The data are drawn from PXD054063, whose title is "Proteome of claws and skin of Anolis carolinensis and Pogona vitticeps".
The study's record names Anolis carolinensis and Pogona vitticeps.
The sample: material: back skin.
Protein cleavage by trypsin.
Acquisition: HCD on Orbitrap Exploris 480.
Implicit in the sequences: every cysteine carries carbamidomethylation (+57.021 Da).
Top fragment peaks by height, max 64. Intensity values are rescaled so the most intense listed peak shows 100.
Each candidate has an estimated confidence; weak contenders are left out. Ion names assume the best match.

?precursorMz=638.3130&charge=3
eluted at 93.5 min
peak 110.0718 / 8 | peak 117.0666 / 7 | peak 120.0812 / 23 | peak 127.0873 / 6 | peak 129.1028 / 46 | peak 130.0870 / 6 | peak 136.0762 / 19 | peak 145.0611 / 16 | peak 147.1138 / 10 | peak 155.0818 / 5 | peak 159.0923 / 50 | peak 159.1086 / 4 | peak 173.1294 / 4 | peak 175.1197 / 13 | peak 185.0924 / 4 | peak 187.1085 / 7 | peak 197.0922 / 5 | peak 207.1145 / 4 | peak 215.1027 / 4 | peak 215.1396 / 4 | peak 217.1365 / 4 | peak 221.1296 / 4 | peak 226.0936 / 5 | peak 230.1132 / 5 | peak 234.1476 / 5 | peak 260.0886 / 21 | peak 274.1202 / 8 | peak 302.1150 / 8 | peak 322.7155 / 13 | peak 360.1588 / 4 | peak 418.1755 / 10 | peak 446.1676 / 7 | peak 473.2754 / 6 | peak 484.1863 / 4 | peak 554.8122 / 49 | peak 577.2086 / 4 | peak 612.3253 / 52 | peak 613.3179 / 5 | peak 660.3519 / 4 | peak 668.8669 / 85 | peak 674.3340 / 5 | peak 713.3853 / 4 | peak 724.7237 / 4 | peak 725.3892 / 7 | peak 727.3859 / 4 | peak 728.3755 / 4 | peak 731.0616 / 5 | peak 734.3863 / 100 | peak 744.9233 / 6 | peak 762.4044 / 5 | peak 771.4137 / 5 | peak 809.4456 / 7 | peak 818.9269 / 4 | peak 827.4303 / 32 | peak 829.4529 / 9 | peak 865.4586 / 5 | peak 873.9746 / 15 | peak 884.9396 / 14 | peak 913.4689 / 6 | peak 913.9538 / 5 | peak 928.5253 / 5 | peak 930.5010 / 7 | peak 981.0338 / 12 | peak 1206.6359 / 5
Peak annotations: 117.0666 a2, 136.0762 Y immonium, 145.0611 b2, 159.0923 W immonium, 175.1197 y1, 187.1085 int. VS, 260.0886 b3, 274.1202 int. DW-CO, 302.1150 int. DW, 322.7155 y5²⁺, 360.1588 int. MID, 418.1755 a4, 446.1676 b4, 473.2754 y8²⁺, 554.8122 y9²⁺, 577.2086 b5, 612.3253 y10²⁺, 660.3519 y11-NH3²⁺, 668.8669 y11²⁺, 725.3892 y12-H2O²⁺, 734.3863 y12²⁺, 827.4303 y13²⁺, 829.4529 y7-NH3, 884.9396 y14²⁺, 928.5253 y8-NH3
Proposed peptide: SGDWMIDYVSDRLISR
ID confidence: 99%
Alternatives: none
Elemental formula: C83H129N23O27S
Error: +1.2 ppm
Intensity explained: 67%
Bonds covered: 9 of 15
From protein: Glycogen debranching enzyme (AGL, A0A6J0UQ06)
Protein positions: 961-976
Neutral mass: 1911.917 Da
Stretches of unproven order: S1-G2, V9-D11, R12-S15